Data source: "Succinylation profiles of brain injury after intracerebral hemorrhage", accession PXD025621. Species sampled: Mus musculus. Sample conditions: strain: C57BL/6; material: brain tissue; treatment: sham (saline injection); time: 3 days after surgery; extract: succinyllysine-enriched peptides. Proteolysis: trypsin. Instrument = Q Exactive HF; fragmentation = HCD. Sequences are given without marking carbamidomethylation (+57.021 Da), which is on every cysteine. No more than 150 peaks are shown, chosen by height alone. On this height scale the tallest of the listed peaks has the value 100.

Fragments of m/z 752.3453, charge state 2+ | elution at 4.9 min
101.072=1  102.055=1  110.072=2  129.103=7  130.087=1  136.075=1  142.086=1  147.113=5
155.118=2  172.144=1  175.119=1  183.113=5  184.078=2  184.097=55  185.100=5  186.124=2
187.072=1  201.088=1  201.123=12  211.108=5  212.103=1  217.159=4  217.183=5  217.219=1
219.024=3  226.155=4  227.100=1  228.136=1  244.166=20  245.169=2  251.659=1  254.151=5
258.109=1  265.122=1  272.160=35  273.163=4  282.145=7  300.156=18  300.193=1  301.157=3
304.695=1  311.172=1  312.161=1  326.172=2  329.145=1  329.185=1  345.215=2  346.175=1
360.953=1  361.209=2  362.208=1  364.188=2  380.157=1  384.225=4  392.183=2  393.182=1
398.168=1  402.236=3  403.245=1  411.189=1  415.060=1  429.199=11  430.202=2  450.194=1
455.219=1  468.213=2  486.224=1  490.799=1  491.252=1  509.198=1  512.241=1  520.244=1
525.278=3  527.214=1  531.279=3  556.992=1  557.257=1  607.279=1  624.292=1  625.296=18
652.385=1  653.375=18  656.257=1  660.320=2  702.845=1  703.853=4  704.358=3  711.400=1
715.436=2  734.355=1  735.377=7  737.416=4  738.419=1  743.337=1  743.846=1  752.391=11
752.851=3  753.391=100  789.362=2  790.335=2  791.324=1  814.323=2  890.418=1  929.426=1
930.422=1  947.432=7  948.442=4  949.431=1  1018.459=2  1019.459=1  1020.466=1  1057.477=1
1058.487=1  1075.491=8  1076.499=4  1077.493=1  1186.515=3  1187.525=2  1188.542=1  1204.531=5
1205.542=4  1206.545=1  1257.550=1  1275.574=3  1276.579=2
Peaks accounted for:
imm. E 102.055
y1-H2O 129.103
y1-NH3 130.087
y1 147.113
EG internal 187.072
AE internal 201.088
a1 201.123
y2-H2O 226.155
y2 244.166
y2 iso1 245.169
AEG internal 258.109
a2 272.160
a2 iso1 273.163
b2-H2O 282.145
b2 300.156
b2 iso1 301.157
AEGA internal 329.145
y3 345.215
y4-H2O 384.225
y4 402.236
b3-H2O 411.189
b3 429.199
b3 iso1 430.202
b4-H2O 468.213
b4 486.224
y5 531.279
b5 557.257
y6 660.320
p-H2O(2+) 743.337
p-H2O(2+) iso1 743.846
y7 789.362
y8 890.418
y9-H2O 929.426
y9-H2O iso1 930.422
y9 947.432
y9 iso1 948.442
y10 1018.459
y10 iso1 1019.459
y10 iso2 1020.466
y11-H2O 1057.477
y11-H2O iso1 1058.487
y11 1075.491
y11 iso1 1076.499
y11 iso2 1077.493
y12-H2O 1186.515
y12-H2O iso1 1187.525
y12 1204.531
y12 iso1 1205.542
y12 iso2 1206.545
y13-H2O 1257.550
y13 1275.574
y13 iso1 1276.579
Possible peptides:
  K(+100.02)AEGAGTEEEGTPK, secure
Calculated monoisotopic mass: 1502.6736 Da
Explained intensity: 40%
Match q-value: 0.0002
Protein match: Brain acid soluble protein 1 (Basp1, Q91XV3)
Organism: Mus musculus
Measured neutral mass: 1502.676 Da